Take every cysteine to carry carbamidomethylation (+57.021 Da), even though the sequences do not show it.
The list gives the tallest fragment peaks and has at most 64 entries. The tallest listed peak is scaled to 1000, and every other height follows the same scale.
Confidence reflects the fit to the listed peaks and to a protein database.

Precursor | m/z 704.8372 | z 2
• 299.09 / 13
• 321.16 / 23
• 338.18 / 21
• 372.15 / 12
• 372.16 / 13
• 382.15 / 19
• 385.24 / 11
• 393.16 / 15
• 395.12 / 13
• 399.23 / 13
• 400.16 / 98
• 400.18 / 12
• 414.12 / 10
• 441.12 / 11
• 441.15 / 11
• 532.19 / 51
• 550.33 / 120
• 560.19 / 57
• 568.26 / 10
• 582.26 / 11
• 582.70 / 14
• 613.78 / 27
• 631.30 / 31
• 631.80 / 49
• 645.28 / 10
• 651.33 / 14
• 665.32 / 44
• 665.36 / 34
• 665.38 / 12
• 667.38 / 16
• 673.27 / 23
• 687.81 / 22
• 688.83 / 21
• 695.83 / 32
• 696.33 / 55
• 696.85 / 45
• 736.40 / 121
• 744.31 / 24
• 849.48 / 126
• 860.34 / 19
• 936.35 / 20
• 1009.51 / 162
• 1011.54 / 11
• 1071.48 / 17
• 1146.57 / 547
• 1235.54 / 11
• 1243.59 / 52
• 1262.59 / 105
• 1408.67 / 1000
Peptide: FDHCLADLVYR
Match confidence: very high
Modified residues: only the fixed ones; Explained intensity: 81%; Cleavages seen: 8 of 10; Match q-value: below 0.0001; Residues the ladder does not order: L8-V9, Y10-R11
What each peak is:
• 299.09 / 13 "?"
• 321.16 / 23 "y2-NH3"
• 338.18 / 21 "y2"
• 372.15 / 12 "?"
• 372.16 / 13 "a3"
• 382.15 / 19 "b3-H2O"
• 385.24 / 11 "?"
• 393.16 / 15 "?"
• 395.12 / 13 "?"
• 399.23 / 13 "?"
• 400.16 / 98 "b3"
• 400.18 / 12 "?"
• 414.12 / 10 "?"
• 441.12 / 11 "?"
• 441.15 / 11 "?"
• 532.19 / 51 "?"
• 550.33 / 120 "y4"
• 560.19 / 57 "b4"
• 568.26 / 10 "?"
• 582.26 / 11 "?"
• 582.70 / 14 "?"
• 613.78 / 27 "?"
• 631.30 / 31 "y10^2+"
• 631.80 / 49 "?"
• 645.28 / 10 "a5"
• 651.33 / 14 "?"
• 665.32 / 44 "?"
• 665.36 / 34 "y5"
• 665.38 / 12 "?"
• 667.38 / 16 "?"
• 673.27 / 23 "b5"
• 687.81 / 22 "?"
• 688.83 / 21 "?"
• 695.83 / 32 "precursor-H2O^2+"
• 696.33 / 55 "precursor-NH3^2+"
• 696.85 / 45 "?"
• 736.40 / 121 "y6"
• 744.31 / 24 "b6"
• 849.48 / 126 "y7"
• 860.34 / 19 "?"
• 936.35 / 20 "?"
• 1009.51 / 162 "y8"
• 1011.54 / 11 "?"
• 1071.48 / 17 "b9"
• 1146.57 / 547 "y9"
• 1235.54 / 11 "?"
• 1243.59 / 52 "y10-H2O"
• 1262.59 / 105 "?"
• 1408.67 / 1000 "precursor"

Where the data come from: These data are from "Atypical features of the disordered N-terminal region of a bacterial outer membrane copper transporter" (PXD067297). Sample source (organism): Caulobacter vibrioides NA1000. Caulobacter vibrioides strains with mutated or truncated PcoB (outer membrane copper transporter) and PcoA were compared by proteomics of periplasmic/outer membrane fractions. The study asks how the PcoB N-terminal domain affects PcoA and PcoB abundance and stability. Digested with trypsin. The spectra were recorded on timsTOF Pro.